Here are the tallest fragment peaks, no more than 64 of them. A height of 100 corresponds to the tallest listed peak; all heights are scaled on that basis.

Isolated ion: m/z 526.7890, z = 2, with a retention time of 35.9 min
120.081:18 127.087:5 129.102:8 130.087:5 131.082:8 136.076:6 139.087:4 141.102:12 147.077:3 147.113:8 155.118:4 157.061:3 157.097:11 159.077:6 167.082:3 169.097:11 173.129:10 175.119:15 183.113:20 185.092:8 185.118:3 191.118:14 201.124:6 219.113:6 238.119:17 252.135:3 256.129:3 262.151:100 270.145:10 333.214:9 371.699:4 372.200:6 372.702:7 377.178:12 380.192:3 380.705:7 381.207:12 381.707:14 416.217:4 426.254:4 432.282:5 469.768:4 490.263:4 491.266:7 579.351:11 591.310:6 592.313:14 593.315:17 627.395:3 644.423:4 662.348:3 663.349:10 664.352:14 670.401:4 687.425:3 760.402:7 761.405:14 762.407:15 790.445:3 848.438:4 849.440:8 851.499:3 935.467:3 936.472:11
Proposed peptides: no confident match
Observed mass: 1051.563 Da

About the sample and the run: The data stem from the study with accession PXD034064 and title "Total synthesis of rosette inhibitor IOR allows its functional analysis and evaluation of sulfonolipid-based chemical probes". Proteolytic enzyme: trypsin.